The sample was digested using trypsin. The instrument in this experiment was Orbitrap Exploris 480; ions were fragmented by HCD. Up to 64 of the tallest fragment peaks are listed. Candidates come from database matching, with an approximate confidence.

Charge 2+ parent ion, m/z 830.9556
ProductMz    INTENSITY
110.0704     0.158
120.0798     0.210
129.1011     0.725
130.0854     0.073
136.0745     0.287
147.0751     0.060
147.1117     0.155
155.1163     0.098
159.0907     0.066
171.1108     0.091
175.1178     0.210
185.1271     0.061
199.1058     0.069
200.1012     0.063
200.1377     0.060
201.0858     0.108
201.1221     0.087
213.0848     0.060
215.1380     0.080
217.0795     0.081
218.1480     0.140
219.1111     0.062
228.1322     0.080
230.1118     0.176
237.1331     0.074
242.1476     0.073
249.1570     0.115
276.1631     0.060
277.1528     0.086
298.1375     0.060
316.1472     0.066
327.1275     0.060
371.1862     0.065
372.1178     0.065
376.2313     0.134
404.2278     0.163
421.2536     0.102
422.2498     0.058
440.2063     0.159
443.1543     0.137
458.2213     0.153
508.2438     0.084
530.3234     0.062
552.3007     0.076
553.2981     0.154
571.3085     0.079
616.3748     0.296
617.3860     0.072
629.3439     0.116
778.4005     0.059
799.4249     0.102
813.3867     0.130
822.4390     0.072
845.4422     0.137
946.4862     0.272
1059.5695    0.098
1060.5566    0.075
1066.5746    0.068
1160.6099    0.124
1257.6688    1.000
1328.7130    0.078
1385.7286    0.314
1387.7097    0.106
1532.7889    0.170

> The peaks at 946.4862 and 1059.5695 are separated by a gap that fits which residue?
Gap of 113.0833 observed, consistent with residue mass 113.0841 for leucine or isoleucine (L/I).

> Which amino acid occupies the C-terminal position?
Arginine (R)

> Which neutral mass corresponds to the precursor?
Applying (m/z − 1.00728) × 2 yields 1659.897 Da.

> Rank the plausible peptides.
KFGAPTITNDGVTIAR, probability 0.99

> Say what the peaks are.
1257.6688: y12; 1385.7286: y14; 616.3748: y6; 946.4862: y9; 120.0798: imm(F); 175.1178: y1; 1532.7889: y15; 404.2278: b4; 845.4422: y8; 376.2313: a4; 1160.6099: y11; 629.3439: y12++; 799.4249: b8-NH3; 1059.5695: y10; 1328.7130: y13; 822.4390: p-NH3++